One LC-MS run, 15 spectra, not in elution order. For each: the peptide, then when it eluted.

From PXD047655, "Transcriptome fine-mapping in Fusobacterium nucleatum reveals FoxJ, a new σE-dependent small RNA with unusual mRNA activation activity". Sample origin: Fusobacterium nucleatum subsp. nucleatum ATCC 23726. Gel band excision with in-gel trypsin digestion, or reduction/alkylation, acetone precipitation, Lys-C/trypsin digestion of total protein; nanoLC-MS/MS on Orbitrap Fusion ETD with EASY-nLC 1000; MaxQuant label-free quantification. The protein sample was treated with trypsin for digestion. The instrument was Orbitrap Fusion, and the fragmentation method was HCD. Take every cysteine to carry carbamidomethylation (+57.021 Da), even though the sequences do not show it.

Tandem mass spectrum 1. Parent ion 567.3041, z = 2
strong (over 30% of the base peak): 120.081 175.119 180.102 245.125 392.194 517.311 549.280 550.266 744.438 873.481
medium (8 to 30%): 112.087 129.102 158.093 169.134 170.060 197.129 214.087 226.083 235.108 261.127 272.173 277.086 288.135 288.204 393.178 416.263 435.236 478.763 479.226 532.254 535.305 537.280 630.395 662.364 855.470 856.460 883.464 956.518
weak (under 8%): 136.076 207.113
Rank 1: IM(ox)ENLTQIR
Confidence: very high, 99%
Identified fragments: [(112.087, "imm. R-NH3"), (158.093, "y1-NH3"), (175.119, "y1"), (197.129, "b2-CH4SO"), (261.127, "b2"), (288.204, "y2"), (416.263, "y3"), (517.311, "y4"), (535.305, "precursor-CH4SO++"), (630.395, "y5"), (744.438, "y6"), (855.470, "y7-H2O"), (856.460, "y7-NH3"), (873.481, "y7"), (956.518, "y8-CH4SO")]
Eluted at 59.9 min

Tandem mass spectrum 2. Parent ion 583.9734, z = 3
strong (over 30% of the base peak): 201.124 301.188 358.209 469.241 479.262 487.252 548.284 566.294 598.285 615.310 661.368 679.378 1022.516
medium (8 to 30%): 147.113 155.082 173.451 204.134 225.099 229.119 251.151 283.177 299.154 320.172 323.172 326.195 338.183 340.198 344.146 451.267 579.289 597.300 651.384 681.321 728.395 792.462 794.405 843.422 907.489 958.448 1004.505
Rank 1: DLLHSLLDDLQEGPGK
Confidence: very high, 99%
Identified fragments: [(147.113, "y1"), (155.082, "internal GP"), (201.124, "a2"), (204.134, "y2"), (225.099, "internal HS"), (229.119, "b2"), (251.151, "internal LH"), (283.177, "y3-H2O"), (299.154, "y6-H2O++"), (301.188, "y3"), (320.172, "internal LHS-H2O"), (338.183, "internal LHS"), (340.198, "y4-H2O"), (344.146, "internal LDD"), (358.209, "y4"), (451.267, "a4"), (469.241, "y5-H2O"), (479.262, "b4"), (487.252, "y5"), (548.284, "b5-H2O"), (566.294, "b5"), (597.300, "y6-H2O"), (598.285, "y6-NH3"), (615.310, "y6"), (651.384, "a6"), (661.368, "b6-H2O"), (679.378, "b6"), (728.395, "y7"), (792.462, "b7"), (843.422, "y8"), (907.489, "b8"), (958.448, "y9"), (1004.505, "b9-H2O"), (1022.516, "b9")]
Eluted at 131.8 min

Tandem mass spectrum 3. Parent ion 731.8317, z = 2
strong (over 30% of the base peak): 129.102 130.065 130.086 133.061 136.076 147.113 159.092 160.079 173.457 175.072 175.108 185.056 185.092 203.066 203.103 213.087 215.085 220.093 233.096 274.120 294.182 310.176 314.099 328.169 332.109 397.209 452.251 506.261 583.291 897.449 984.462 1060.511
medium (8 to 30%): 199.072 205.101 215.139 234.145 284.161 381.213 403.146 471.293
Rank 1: DSEAYNTVMAAYK
Confidence: very high, 99%
Identified fragments: [(129.102, "y1-H2O"), (130.086, "y1-NH3"), (136.076, "imm. Y"), (147.113, "y1"), (175.072, "a2"), (185.056, "b2-H2O"), (203.066, "b2"), (274.120, "internal MAA"), (310.176, "y2"), (314.099, "b3-H2O"), (332.109, "b3"), (381.213, "y3"), (403.146, "b4"), (452.251, "y4"), (583.291, "y5"), (897.449, "y8"), (1060.511, "y9")]
Eluted at 75.9 min

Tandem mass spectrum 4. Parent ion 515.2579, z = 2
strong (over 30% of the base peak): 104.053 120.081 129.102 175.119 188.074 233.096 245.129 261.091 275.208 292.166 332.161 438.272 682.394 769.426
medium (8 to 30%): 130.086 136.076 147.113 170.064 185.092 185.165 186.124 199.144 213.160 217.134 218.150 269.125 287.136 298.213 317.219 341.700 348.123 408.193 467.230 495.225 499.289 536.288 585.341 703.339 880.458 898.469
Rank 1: MESPFYKK
Confidence: very high, 99%
Identified fragments: [(104.053, "imm. M"), (120.081, "imm. F"), (129.102, "y1-H2O"), (130.086, "y1-NH3"), (136.076, "imm. Y"), (147.113, "y1"), (185.092, "internal SP"), (217.134, "internal PF-CO"), (233.096, "a2"), (245.129, "internal PF"), (261.091, "b2"), (275.208, "y2"), (292.166, "internal YK"), (332.161, "internal SPF"), (341.700, "y5++"), (348.123, "b3"), (408.193, "internal PFY"), (438.272, "y3"), (495.225, "internal SPFY"), (536.288, "internal PFYK"), (585.341, "y4"), (682.394, "y5"), (769.426, "y6"), (880.458, "y7-H2O"), (898.469, "y7")]
Eluted at 48.7 min

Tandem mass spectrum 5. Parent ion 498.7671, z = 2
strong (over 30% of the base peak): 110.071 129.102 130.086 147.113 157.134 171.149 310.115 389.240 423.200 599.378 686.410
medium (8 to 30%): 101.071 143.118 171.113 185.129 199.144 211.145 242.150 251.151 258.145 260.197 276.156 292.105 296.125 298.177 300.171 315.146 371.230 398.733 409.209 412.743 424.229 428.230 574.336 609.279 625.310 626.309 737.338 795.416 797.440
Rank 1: DGHLWQIK
Confidence: very high, 99%
Identified fragments: [(101.071, "imm. Q"), (110.071, "imm. H"), (129.102, "y1-H2O"), (130.086, "y1-NH3"), (147.113, "y1"), (260.197, "y2"), (292.105, "b3-H2O"), (310.115, "b3"), (371.230, "y3-NH3"), (412.743, "y6++"), (423.200, "b4"), (428.230, "internal LWQ"), (574.336, "y4"), (609.279, "b5"), (737.338, "b6")]
Eluted at 65.6 min

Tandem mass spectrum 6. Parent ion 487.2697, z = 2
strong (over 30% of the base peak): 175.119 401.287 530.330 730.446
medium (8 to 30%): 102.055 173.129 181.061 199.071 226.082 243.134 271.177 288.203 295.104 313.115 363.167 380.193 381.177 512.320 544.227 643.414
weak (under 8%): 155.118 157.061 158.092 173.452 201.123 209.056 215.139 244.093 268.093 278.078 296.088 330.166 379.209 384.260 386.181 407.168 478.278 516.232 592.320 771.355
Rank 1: ENSIELLR
Confidence: very high, 99%
Identified fragments: [(102.055, "a1"), (158.092, "y1-NH3"), (173.129, "internal SI-CO"), (175.119, "y1"), (201.123, "internal SI"), (215.139, "internal IE-CO"), (226.082, "b2-H2O"), (243.134, "internal IE"), (244.093, "b2"), (271.177, "y2-NH3"), (288.203, "y2"), (313.115, "b3-H2O"), (330.166, "internal SIE"), (384.260, "y3-NH3"), (401.287, "y3"), (512.320, "y4-H2O"), (530.330, "y4"), (643.414, "y5"), (730.446, "y6")]
Eluted at 69.6 min

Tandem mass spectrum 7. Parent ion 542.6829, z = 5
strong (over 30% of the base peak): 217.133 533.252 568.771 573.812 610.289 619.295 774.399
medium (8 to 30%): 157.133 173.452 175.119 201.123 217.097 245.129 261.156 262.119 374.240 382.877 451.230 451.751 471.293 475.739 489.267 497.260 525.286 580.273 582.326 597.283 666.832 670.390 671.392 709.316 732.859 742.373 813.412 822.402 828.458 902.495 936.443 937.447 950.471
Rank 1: DIIRDEAHDATLNVPFKGDIDLNK
Confidence: very high, 99%
Identified fragments: [(201.123, "a2"), (217.133, "internal PF-CO"), (245.129, "internal PF"), (261.156, "y2"), (374.240, "y3"), (382.877, "y10+++"), (451.751, "y8++"), (475.739, "b8++"), (489.267, "y4"), (525.286, "y9++"), (533.252, "b9++"), (568.771, "b10++"), (573.812, "y10++"), (610.289, "b11-H2O++"), (619.295, "b11++"), (666.832, "b12-H2O++"), (732.859, "b13++"), (742.373, "b6"), (774.399, "y7"), (813.412, "b7"), (822.402, "b15-NH3++"), (902.495, "y8"), (950.471, "b8")]
Another precursor seems to contribute: FNLEEFER, 2+, precursor 542.26. Ions: y1 175.119, b2 262.119, y3 451.230, y4 580.273, y5 709.316, y7 936.443
Eluted at 89.2 min

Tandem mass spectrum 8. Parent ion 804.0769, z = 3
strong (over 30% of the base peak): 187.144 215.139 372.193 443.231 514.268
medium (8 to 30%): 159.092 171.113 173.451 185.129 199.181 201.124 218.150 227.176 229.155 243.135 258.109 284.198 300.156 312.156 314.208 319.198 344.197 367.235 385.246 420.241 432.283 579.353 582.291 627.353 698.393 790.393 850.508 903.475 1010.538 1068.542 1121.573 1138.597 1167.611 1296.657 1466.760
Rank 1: (pyro)-QFLAALAM(ox)GAEGIQCGTIFLTAK
Confidence: very high, 99%
Identified fragments: [(201.124, "y2-NH3"), (218.150, "y2"), (258.109, "internal GAE"), (300.156, "internal EGI"), (319.198, "y3"), (344.197, "a3"), (372.193, "b3"), (432.283, "y4"), (443.231, "b4"), (514.268, "b5"), (579.353, "y5"), (627.353, "b6"), (698.393, "b7"), (850.508, "y8"), (1010.538, "y9"), (1121.573, "y10-NH3"), (1138.597, "y10")]
Eluted at 133.0 min

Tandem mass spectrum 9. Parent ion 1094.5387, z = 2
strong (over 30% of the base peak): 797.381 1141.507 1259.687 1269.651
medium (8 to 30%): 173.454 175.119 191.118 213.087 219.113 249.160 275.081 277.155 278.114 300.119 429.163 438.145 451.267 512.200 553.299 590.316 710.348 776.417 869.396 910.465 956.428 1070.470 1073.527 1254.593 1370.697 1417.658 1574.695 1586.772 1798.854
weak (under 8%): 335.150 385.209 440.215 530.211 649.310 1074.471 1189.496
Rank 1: LYNPNSETPVYISSGDYIR
Confidence: high, 90%
Identified fragments: [(175.119, "y1"), (249.160, "a2"), (277.155, "b2"), (278.114, "internal YN"), (451.267, "y3"), (710.348, "y6"), (797.381, "y7"), (910.465, "y8"), (1073.527, "y9"), (1269.651, "y11"), (1370.697, "y12"), (1586.772, "y14")]
Eluted at 88.7 min

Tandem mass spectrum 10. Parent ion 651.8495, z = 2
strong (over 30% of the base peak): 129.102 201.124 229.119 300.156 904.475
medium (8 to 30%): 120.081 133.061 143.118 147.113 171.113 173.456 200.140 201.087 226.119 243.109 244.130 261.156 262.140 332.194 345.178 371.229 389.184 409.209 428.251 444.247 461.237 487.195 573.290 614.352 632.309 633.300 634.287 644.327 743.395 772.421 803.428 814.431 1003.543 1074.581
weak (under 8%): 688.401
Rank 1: VEAVTDKVEAKN
Confidence: very high, 99%
Identified fragments: [(133.061, "y1"), (143.118, "internal AV-CO"), (171.113, "internal AV"), (200.140, "internal AK"), (201.087, "internal EA"), (201.124, "a2"), (229.119, "b2"), (244.130, "y2-NH3"), (261.156, "y2"), (300.156, "b3"), (332.194, "y3"), (345.178, "internal TDK"), (428.251, "internal KVEA"), (444.247, "internal VTDK"), (461.237, "y4"), (688.401, "y6"), (743.395, "b7"), (803.428, "y7"), (904.475, "y8"), (1003.543, "y9"), (1074.581, "y10")]
Eluted at 34.9 min

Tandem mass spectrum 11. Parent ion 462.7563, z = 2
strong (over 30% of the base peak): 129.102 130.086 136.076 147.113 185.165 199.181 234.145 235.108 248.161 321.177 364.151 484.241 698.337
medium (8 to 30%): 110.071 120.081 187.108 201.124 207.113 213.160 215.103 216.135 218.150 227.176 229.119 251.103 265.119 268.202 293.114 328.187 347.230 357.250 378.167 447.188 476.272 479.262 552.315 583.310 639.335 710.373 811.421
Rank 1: IIDVYSSK
Confidence: very high, 99%
Identified fragments: [(129.102, "y1-H2O"), (130.086, "y1-NH3"), (136.076, "imm. Y"), (147.113, "y1"), (187.108, "internal DV-CO"), (199.181, "a2"), (201.124, "internal ID-CO"), (215.103, "internal DV"), (216.135, "y2-H2O"), (227.176, "b2"), (229.119, "internal ID"), (234.145, "y2"), (251.103, "internal YS"), (321.177, "y3"), (328.187, "internal IDV"), (378.167, "internal DVY"), (484.241, "y4"), (583.310, "y5"), (698.337, "y6"), (811.421, "y7")]
Another precursor seems to contribute: VLAYEVTK, 2+, precursor 461.77. Ions: b2 213.160, y2 248.161, y3 347.230, y4 476.272, y5 639.335, y6 710.373
Eluted at 53.0 min

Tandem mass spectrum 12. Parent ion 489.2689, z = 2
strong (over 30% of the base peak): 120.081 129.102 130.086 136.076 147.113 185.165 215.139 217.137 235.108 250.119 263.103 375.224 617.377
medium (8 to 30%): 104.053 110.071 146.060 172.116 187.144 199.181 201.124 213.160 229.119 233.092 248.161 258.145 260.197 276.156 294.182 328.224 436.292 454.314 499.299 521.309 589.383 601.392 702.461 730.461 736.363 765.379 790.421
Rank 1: VLEDAGVFK
Confidence: very high, 99%
Identified fragments: [(120.081, "imm. F"), (129.102, "y1-H2O"), (130.086, "y1-NH3"), (147.113, "y1"), (185.165, "a2"), (213.160, "b2"), (294.182, "y2"), (521.309, "y5"), (765.379, "y7")]
Eluted at 65.4 min

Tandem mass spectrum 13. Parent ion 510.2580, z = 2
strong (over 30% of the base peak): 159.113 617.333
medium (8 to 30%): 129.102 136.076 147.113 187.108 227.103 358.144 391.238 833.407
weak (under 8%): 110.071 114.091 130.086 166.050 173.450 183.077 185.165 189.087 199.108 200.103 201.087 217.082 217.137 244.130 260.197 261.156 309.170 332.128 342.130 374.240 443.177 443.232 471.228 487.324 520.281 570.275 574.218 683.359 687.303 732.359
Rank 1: SVTDPEMLK
Confidence: very high, 99%
Identified fragments: [(129.102, "y1-H2O"), (130.086, "y1-NH3"), (147.113, "y1"), (159.113, "a2"), (187.108, "b2"), (189.087, "internal TD-CO"), (199.108, "internal PE-CO"), (217.082, "internal TD"), (227.103, "internal PE"), (260.197, "y2"), (309.170, "y5++"), (342.130, "internal DPE"), (358.144, "internal PEM"), (391.238, "y3"), (443.177, "internal TDPE"), (471.228, "internal PEML"), (520.281, "y4"), (617.333, "y5"), (732.359, "y6"), (833.407, "y7")]
Eluted at 54.5 min

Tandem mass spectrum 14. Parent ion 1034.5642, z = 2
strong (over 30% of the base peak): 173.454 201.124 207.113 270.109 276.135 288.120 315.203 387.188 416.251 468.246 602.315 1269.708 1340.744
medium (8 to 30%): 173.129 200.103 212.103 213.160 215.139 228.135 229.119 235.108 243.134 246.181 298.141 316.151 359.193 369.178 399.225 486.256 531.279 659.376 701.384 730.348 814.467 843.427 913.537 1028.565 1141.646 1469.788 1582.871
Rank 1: ASEVVLEAGALDVLVADTPAK
Confidence: very high, 99%
Identified fragments: [(200.103, "internal AGA"), (201.124, "y2-NH3"), (213.160, "internal VL"), (215.139, "internal LE-CO"), (229.119, "internal EV"), (243.134, "internal LE"), (270.109, "b3-H2O"), (288.120, "b3"), (298.141, "internal SEV-H2O"), (315.203, "y3"), (316.151, "internal SEV"), (359.193, "a4"), (369.178, "b4-H2O"), (387.188, "b4"), (399.225, "y4-NH3"), (416.251, "y4"), (468.246, "b5-H2O"), (486.256, "b5"), (531.279, "y5"), (602.315, "y6"), (701.384, "y7"), (814.467, "y8"), (913.537, "y9"), (1028.565, "y10"), (1141.646, "y11"), (1269.708, "y13"), (1340.744, "y14"), (1469.788, "y15"), (1582.871, "y16")]
Eluted at 120.4 min

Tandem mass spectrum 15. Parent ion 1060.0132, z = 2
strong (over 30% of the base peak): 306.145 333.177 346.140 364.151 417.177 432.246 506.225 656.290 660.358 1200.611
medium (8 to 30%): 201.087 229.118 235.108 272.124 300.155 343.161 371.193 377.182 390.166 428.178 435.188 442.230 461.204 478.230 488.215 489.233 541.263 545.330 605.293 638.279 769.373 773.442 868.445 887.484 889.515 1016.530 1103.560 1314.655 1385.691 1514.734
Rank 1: EAYAAVEANPSENIDIVGEK
Confidence: very high, 99%
Identified fragments: [(201.087, "b2"), (229.118, "internal VE"), (235.108, "internal AY"), (300.155, "internal AVE"), (306.145, "internal AYA"), (333.177, "y3"), (343.161, "internal NID"), (346.140, "b3-H2O"), (364.151, "b3"), (371.193, "internal AAVE"), (377.182, "internal AYAA"), (417.177, "b4-H2O"), (428.178, "internal NPSE"), (432.246, "y4"), (435.188, "b4"), (478.230, "a5"), (488.215, "b5-H2O"), (506.225, "b5"), (541.263, "internal PSENI"), (545.330, "y5"), (605.293, "b6"), (656.290, "internal PSENID"), (660.358, "y6"), (773.442, "y7"), (887.484, "y8"), (1016.530, "y9"), (1103.560, "y10"), (1200.611, "y11"), (1314.655, "y12"), (1385.691, "y13"), (1514.734, "y14")]
Eluted at 78.7 min